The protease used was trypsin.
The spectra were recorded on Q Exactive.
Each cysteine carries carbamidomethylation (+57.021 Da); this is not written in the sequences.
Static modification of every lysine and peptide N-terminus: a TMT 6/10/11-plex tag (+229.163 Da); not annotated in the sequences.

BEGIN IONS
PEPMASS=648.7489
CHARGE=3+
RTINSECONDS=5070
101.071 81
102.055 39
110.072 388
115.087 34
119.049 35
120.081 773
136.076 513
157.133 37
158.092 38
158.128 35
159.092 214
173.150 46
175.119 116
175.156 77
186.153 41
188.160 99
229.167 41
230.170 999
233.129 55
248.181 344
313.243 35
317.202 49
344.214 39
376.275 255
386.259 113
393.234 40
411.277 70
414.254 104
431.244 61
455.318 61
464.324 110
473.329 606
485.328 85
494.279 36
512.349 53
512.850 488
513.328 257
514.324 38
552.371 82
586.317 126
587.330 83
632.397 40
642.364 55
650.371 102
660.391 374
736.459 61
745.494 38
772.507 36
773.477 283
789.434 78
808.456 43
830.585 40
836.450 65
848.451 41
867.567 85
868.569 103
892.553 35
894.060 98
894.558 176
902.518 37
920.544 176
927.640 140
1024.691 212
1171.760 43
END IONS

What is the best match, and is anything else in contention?
PSVFIFPPKPK (very strong, 99%)

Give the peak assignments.
230.170,whole tag
120.081,F immonium
473.329,y2+
512.850,y5++
660.391,b4+
773.477,b5+
513.328,b3+
376.275,y1+
1024.691,y5+
920.544,b6+
927.640,y4+
386.259,a2+
464.324,y4++
414.254,b2+
485.328,a3+
552.371,int. PPK
455.318,y2-H2O+
736.459,b9++
1171.760,y6+
632.397,a4+
830.585,y3+
892.553,a6+

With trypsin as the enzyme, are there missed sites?
Zero missed sites.

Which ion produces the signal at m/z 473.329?
It is y2+ at m/z 473.329: the last 2 residues (PK), charge 1+.

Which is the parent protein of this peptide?
Ig-like domain-containing protein (A0A3Q1M3L6), residues 144 to 154; it is shared, with other genes numbering 2.

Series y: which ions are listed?
y1, y2, y3, y4, y5 and y6.